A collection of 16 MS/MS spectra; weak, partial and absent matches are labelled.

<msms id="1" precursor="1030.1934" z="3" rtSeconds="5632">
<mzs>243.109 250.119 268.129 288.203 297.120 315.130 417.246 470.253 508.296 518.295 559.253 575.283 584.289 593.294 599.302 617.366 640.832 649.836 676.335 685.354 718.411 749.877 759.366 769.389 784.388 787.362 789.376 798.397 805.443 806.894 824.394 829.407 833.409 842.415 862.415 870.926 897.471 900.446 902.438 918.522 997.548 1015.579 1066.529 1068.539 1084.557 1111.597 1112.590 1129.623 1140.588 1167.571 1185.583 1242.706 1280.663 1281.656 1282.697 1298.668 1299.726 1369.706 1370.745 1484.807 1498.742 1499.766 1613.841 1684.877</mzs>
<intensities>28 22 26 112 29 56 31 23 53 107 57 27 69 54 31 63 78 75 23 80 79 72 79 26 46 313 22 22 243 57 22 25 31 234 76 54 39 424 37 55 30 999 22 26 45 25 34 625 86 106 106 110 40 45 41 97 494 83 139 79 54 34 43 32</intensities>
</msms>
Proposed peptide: unassigned

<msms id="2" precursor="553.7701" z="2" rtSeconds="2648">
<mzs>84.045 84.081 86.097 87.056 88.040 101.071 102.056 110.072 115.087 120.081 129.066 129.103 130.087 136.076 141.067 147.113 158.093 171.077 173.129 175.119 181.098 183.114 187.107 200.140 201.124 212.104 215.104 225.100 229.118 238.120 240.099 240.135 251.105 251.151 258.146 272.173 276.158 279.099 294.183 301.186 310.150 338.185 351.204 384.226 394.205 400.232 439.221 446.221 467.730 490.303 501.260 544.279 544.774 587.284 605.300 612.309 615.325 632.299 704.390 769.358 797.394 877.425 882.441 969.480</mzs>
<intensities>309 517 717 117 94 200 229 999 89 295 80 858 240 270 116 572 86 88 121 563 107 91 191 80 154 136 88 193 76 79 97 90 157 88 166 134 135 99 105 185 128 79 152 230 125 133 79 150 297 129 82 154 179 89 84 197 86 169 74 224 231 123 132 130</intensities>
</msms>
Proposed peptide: HSIHWPC[+71.0371]R
Certainty: 75%
Fragment ions:
175.119,y1
446.221,y3
632.299,y4
769.358,y5
882.441,y6
969.480,y7
225.100,b2
338.185,b3
238.120,b4²⁺
158.093,y1-NH3
229.118,b4-H2O²⁺
544.774,precursor-H2O²⁺
86.097,imm. L/I
110.072,imm. H

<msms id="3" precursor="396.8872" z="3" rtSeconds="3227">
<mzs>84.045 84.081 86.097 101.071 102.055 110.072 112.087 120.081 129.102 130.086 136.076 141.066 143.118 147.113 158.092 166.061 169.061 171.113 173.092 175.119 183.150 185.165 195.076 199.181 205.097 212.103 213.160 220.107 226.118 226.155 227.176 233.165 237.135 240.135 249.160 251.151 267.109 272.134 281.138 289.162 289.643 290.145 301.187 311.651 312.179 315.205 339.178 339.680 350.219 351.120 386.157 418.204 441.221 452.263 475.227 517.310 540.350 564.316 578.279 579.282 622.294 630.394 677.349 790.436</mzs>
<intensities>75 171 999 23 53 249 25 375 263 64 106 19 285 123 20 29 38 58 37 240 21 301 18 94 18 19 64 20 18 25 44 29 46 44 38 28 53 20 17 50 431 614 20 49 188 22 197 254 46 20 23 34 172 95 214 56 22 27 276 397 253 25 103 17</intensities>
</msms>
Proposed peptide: EGVLIVHEHR
Certainty: 99%
Fragment ions:
175.119,y1
312.179,y2
441.221,y3
578.279,y4
289.643,y4²⁺
677.349,y5
339.178,y5²⁺
790.436,y6
452.263,y7²⁺
158.092,y1-NH3
169.061,b2-H2O
102.055,a1
350.219,internal-IVH
84.045,imm. E-H2O
86.097,imm. L/I
110.072,imm. H
112.087,imm. R-NH3

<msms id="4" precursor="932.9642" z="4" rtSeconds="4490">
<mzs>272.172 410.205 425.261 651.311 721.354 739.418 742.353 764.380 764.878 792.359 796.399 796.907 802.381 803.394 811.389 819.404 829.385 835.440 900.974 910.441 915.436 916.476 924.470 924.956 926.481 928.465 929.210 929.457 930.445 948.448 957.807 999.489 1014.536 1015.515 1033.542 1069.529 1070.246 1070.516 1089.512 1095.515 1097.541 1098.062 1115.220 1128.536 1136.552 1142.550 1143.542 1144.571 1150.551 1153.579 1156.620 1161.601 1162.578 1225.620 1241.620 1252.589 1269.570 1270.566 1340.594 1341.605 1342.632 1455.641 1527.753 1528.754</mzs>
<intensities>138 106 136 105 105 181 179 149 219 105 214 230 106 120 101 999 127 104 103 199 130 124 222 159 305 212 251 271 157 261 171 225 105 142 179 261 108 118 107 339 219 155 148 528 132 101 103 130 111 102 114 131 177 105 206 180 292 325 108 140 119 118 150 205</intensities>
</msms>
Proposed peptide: WTVHYTAPWHQQENVFLPTTRPPC[+57.0215]VED[+14.0157]LHR
Certainty: 15%
Next best: WTVHYTAPWHQQENVFLPTTRPPC[+57.0215]VE[+14.0157]DLHR [15%]
Fragment ions, taking the likeliest candidate:
425.261,y3
1136.552,y9
796.399,y13²⁺
926.481,y15²⁺
1097.541,y18²⁺
1161.601,y19²⁺
1225.620,y20²⁺
1142.550,b9
1069.529,b17²⁺
930.445,b15-H2O²⁺
928.465,precursor-H2O⁴⁺
796.907,y13²⁺ iso1

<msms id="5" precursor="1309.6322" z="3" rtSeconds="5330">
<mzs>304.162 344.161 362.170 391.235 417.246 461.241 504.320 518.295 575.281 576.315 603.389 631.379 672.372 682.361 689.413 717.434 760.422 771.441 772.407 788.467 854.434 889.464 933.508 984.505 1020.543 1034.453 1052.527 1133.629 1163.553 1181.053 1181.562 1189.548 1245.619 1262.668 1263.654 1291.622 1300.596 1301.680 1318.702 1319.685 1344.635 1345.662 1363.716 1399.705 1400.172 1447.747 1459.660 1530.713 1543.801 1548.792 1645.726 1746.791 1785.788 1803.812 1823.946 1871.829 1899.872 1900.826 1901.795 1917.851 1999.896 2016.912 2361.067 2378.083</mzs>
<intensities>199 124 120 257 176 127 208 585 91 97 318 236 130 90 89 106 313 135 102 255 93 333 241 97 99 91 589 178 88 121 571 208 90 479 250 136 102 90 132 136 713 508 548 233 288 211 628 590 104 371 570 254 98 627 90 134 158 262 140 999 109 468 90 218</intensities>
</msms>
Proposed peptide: ANPPPVLVNTDSLETPTYVNGTDADYEYEEITLER selected as M+1
Certainty: 99%
Fragment ions:
304.162,y2
417.246,y3
518.295,y4
631.379,y5
760.422,y6
889.464,y7
1052.527,y8
1181.562,y9
1344.635,y10
1459.660,y11
1530.713,y12
1645.726,y13
1746.791,y14
1803.812,y15
1917.851,y16
2016.912,y17
2378.083,y20
1189.548,y20²⁺
576.315,b6
788.467,b8
1318.702,b13
1447.747,b14
1548.792,b15
1163.553,y9-H2O
1785.788,y15-H2O
1900.826,y16-NH3
1999.896,y17-NH3
2361.067,y20-NH3
672.372,b7-NH3
771.441,b8-NH3
1301.680,b13-NH3
344.161,internal-PTY-H2O
362.170,internal-PTY
391.235,internal-PPPV
461.241,internal-PTYV
504.320,internal-PPPVL
575.281,internal-PTYVN
603.389,internal-PPPVLV

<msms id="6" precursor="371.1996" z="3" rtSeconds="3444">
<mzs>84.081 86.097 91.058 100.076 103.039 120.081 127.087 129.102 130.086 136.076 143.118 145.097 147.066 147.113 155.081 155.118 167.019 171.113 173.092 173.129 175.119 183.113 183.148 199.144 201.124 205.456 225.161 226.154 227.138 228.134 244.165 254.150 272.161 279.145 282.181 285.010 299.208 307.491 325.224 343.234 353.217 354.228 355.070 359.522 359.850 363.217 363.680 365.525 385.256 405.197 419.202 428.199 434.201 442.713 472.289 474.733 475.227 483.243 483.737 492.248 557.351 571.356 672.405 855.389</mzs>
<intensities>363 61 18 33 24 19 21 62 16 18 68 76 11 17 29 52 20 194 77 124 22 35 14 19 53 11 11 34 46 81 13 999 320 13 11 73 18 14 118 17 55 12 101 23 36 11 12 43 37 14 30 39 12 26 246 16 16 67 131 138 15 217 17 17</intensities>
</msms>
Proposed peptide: KKQSVVQEK and a calcium ion in place of two protons (+37.947 Da), position not fixed by the fragments
Certainty: 90%
Fragment ions:
147.113,y1
855.389,y7
428.199,y7²⁺
492.248,y8²⁺
129.102,b2²⁺
385.256,b3
472.289,b4
571.356,b5
483.243,b8²⁺
130.086,y1-NH3
483.737,y8-NH3²⁺
228.134,b4-NH3²⁺
474.733,b8-NH3²⁺
365.525,precursor-NH3³⁺
84.081,imm. K-NH3

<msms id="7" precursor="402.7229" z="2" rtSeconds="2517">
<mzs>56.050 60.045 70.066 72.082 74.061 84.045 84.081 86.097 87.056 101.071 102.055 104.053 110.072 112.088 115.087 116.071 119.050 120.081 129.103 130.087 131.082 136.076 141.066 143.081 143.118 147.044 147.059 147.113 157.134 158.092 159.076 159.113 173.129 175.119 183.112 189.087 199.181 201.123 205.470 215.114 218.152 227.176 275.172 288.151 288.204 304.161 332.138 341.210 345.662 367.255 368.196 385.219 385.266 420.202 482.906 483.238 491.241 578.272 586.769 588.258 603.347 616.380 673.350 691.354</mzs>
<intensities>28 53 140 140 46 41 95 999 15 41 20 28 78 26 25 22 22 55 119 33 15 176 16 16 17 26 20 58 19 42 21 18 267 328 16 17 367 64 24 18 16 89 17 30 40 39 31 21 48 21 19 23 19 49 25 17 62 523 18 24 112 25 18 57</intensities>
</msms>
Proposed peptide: LLSAAC[+71.0371]R
Certainty: 75%
Fragment ions:
175.119,y1
420.202,y3
491.241,y4
578.272,y5
691.354,y6
227.176,b2
158.092,y1-NH3
332.138,y2-NH3
673.350,y6-H2O
199.181,a2
115.087,internal-AA-CO
131.082,internal-SA-CO
141.066,internal-SA-H2O
143.081,internal-AA
159.076,internal-SA
173.129,internal-LS-CO
183.112,internal-LS-H2O
201.123,internal-LS
60.045,imm. S
86.097,imm. L/I
112.088,imm. R-NH3

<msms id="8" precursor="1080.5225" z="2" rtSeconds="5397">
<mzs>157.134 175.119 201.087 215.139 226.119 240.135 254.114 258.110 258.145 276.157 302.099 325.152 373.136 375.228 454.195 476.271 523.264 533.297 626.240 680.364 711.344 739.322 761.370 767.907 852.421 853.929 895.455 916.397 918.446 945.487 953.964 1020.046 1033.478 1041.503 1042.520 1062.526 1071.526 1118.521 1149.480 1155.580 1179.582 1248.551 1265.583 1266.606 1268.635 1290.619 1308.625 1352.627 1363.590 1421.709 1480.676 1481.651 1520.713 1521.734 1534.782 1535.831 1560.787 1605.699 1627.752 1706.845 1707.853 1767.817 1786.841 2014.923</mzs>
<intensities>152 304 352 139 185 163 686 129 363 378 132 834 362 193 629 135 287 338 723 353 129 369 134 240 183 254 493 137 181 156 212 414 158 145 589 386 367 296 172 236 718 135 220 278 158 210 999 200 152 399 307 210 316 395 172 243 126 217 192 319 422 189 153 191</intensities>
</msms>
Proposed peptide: GD[-18.0106]VAEGDLIEHFSQFGTVEK
Certainty: 85%
Fragment ions:
276.157,y2
375.228,y3
476.271,y4
533.297,y5
680.364,y6
895.455,y8
1042.520,y9
1179.582,y10
1308.625,y11
1421.709,y12
711.344,y12²⁺
1534.782,y13
767.907,y13²⁺
1706.845,y15
853.929,y15²⁺
918.446,y16²⁺
953.964,y17²⁺
254.114,b3
325.152,b4
454.195,b5
626.240,b7
739.322,b8
852.421,b9
1118.521,b11
1265.583,b12
1352.627,b13
1480.676,b14
1627.752,b15
258.145,y2-H2O
1290.619,y11-H2O
1767.817,b17-H2O
226.119,a3
1071.526,precursor-H2O²⁺
201.087,internal-AE
258.110,internal-AEG
302.099,internal-EGD
373.136,internal-AEGD
1707.853,y15 iso1

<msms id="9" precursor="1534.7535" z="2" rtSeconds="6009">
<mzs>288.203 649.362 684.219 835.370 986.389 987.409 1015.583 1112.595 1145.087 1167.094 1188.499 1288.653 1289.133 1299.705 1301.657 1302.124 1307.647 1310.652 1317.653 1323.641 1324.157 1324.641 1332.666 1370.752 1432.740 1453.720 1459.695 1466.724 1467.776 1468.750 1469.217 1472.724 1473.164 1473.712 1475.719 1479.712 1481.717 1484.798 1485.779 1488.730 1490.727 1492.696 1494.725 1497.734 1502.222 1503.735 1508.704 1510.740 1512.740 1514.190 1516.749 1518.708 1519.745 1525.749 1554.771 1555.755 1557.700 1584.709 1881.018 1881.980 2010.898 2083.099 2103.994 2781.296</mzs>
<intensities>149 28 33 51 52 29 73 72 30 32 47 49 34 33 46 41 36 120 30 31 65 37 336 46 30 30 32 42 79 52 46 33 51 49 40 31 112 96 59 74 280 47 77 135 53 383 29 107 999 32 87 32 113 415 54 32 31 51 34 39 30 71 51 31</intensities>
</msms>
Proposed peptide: none found

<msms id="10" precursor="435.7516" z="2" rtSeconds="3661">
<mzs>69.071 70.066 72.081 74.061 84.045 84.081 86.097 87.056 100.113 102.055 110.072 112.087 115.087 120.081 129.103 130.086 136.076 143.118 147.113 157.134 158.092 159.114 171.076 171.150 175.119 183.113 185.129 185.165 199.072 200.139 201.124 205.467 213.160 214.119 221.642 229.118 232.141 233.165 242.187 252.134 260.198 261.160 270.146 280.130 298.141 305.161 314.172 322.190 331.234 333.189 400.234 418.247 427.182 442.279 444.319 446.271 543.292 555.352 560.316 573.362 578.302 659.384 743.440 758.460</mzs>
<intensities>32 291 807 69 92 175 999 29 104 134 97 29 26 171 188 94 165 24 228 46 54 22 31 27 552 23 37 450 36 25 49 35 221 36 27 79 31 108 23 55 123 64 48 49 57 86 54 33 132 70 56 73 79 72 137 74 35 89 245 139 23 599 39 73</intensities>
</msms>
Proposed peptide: [-18.0106]-ESVELALK
Certainty: 75%
Fragment ions:
147.113,y1
260.198,y2
331.234,y3
444.319,y4
573.362,y5
199.072,b2
298.141,b3
427.182,b4
129.103,y1-H2O
130.086,y1-NH3
242.187,y2-H2O
555.352,y5-H2O
280.130,b3-H2O
84.045,a1
171.076,a2
270.146,a3
314.172,internal-ELA
72.081,imm. V
84.081,imm. K-NH3
86.097,imm. L/I
102.055,imm. E

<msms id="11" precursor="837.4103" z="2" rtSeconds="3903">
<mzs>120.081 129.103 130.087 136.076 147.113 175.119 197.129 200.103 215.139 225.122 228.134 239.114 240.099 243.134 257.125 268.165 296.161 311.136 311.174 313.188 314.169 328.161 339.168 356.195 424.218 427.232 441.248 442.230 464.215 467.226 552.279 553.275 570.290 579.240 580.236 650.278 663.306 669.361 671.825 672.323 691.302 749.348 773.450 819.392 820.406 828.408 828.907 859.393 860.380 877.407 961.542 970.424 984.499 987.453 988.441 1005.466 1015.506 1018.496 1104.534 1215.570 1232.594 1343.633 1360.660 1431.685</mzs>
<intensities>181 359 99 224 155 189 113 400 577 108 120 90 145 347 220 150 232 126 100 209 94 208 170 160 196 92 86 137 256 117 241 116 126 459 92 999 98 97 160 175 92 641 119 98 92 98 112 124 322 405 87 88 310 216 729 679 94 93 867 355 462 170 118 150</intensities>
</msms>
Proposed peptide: ELAQQVQQVADD[-18.0106]YGK
Certainty: 85%
Fragment ions:
147.113,y1
464.215,y4
579.240,y5
650.278,y6
749.348,y7
877.407,y8
1005.466,y9
1104.534,y10
1232.594,y11
1360.660,y12
1431.685,y13
243.134,b2
314.169,b3
442.230,b4
570.290,b5
669.361,b6
129.103,y1-H2O
130.087,y1-NH3
859.393,y8-H2O
860.380,y8-NH3
987.453,y9-H2O
988.441,y9-NH3
1215.570,y11-NH3
1343.633,y12-NH3
671.825,y12-H2O²⁺
225.122,b2-H2O
296.161,b3-H2O
424.218,b4-H2O
552.279,b5-H2O
215.139,a2
828.408,precursor-H2O²⁺
200.103,internal-AQ
228.134,internal-QV
257.125,internal-QQ
313.188,internal-LAQ
328.161,internal-AQQ
356.195,internal-QQV
427.232,internal-AQQV
441.248,internal-LAQQ
136.076,imm. Y
672.323,y12-H2O²⁺ iso1
828.907,precursor-H2O²⁺ iso1

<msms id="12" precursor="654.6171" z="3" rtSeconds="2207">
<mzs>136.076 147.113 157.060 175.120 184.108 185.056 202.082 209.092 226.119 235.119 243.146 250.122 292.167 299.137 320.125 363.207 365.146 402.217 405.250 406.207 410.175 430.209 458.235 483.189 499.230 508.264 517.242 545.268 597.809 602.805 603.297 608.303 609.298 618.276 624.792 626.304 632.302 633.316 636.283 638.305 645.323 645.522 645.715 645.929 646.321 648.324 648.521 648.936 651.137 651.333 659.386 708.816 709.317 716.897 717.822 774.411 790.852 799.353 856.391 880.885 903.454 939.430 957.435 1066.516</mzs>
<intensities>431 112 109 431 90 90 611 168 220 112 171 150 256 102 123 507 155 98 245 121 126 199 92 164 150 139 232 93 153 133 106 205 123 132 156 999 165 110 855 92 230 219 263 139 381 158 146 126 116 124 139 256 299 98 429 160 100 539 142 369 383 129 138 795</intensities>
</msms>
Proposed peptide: SNYYEGPH[+57.0215]TSHSSPADR
Certainty: 45%
Next best: SNYYE[+57.0215]GPHTSHSSPADR [30%]
Fragment ions, taking the likeliest candidate:
175.120,y1
458.235,y4
545.268,y5
632.302,y6
856.391,y8
957.435,y9
624.792,y11²⁺
717.822,y13²⁺
799.353,y14²⁺
880.885,y15²⁺
202.082,b2
365.146,b3
939.430,y9-H2O
708.816,y13-H2O²⁺
185.056,b2-NH3
648.936,precursor-NH3³⁺
136.076,imm. Y
709.317,y13-H2O²⁺ iso1

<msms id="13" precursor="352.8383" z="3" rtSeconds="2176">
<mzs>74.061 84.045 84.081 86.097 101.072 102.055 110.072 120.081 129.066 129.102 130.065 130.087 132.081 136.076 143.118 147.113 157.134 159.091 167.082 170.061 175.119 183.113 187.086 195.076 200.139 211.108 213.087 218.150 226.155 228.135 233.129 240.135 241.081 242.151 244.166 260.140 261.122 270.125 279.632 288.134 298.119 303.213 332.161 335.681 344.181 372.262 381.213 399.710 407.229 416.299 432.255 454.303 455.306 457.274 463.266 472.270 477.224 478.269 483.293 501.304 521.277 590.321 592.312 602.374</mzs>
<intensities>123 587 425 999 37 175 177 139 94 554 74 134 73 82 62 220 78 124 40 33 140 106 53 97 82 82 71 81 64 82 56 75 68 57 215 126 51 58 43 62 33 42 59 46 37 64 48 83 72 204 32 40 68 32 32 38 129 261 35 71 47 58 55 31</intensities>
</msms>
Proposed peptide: EEE[-18.0106]WEKPK
Certainty: 65%
Next best: E[-18.0106]EEWEKPK [10%]; EE[-18.0106]EWEKPK [10%]; EEEWE[-18.0106]KPK [5%]
Fragment ions, taking the likeliest candidate:
147.113,y1
74.061,y1²⁺
244.166,y2
372.262,y3
501.304,y4
399.710,y6²⁺
129.102,y1-H2O
130.087,y1-NH3
226.155,y2-H2O
483.293,y4-H2O
242.151,y4-H2O²⁺
335.681,y5-NH3²⁺
241.081,b2-H2O
102.055,a1
84.045,imm. E-H2O
84.081,imm. K-NH3
159.091,imm. W

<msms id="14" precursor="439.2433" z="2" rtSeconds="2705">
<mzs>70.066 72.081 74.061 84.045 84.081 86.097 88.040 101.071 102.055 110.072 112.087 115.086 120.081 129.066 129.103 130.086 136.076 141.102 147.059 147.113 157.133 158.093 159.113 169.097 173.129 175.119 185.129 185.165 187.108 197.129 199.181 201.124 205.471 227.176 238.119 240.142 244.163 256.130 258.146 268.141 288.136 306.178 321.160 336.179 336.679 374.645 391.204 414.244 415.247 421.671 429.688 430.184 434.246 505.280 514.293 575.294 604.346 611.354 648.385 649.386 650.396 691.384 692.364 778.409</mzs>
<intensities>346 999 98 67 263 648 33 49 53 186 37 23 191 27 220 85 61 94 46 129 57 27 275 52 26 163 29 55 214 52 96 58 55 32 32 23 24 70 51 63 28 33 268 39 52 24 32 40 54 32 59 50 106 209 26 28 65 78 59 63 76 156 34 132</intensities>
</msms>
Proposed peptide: VSSVALC[+71.0371]K
Certainty: 90%
Fragment ions:
147.113,y1
321.160,y2
434.246,y3
505.280,y4
604.346,y5
691.384,y6
778.409,y7
187.108,b2
129.103,y1-H2O
130.086,y1-NH3
169.097,b2-H2O
256.130,b3-H2O
159.113,a2
157.133,internal-AL-CO
185.129,internal-AL
258.146,internal-SVA
288.136,internal-LC[+71.0371]
72.081,imm. V
84.081,imm. K-NH3
86.097,imm. L/I

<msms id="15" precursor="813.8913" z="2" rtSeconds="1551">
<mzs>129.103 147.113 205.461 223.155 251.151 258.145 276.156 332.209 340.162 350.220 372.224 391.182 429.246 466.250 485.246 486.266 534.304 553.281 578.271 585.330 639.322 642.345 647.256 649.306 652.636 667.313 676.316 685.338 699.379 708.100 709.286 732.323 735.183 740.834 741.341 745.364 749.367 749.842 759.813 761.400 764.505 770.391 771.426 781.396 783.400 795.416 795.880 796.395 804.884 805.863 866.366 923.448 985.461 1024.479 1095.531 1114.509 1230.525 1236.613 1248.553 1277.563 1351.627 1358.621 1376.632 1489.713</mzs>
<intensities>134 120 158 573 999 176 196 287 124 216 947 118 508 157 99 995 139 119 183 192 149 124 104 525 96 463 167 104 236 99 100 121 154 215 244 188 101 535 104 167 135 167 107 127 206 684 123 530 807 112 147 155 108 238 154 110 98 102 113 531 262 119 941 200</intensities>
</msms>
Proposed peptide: HLVYESDKNKDEK with a sodium ion in place of a proton (+21.982 Da); the site is not settled
Certainty: 90%
Fragment ions:
147.113,y1
276.156,y2
391.182,y3
985.461,y8
1114.509,y9
1277.563,y10
1376.632,y11
1489.713,y12
745.364,y12²⁺
251.151,b2
350.220,b3
866.366,b7
1236.613,b10
1351.627,b11
676.316,b11²⁺
740.834,b12²⁺
129.103,y1-H2O
258.145,y2-H2O
1358.621,y11-H2O
332.209,b3-H2O
667.313,b11-H2O²⁺
732.323,b12-NH3²⁺
223.155,a2
804.884,precursor-H2O²⁺
486.266,internal-KNKD
741.341,b12²⁺ iso1

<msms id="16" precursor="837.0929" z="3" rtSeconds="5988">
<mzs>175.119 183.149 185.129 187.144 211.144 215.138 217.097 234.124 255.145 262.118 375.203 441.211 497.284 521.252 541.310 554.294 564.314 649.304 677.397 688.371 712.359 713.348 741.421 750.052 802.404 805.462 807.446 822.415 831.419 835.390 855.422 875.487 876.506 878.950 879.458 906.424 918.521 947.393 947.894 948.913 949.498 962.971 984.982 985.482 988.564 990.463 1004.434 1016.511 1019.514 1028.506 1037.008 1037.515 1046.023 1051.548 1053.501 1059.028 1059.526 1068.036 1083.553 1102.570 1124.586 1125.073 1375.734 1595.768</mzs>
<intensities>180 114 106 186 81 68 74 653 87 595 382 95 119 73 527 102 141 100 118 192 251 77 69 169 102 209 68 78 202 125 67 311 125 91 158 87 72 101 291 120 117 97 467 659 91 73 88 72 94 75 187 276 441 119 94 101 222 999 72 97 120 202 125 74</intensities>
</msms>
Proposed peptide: no confident match

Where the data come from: The sample was sourced from Homo sapiens. The study examines how H3.3K27M oncohistones drive CREB5/ID1 expression to sustain stem-like states in diffuse intrinsic pontine glioma cells, and how CREB5 cooperates with BRG1. Flag-tag immunoprecipitation coupled with mass spectrometry was used to identify interaction partners of a Flag-tagged bait, compared with an empty-vector control. Sample details: material: anti-Flag immunoprecipitate from whole-cell lysate; extract: Flag affinity pull-down, SDS-PAGE gel bands. Cleaved with trypsin. Spectra were recorded on Q Exactive HF using HCD fragmentation.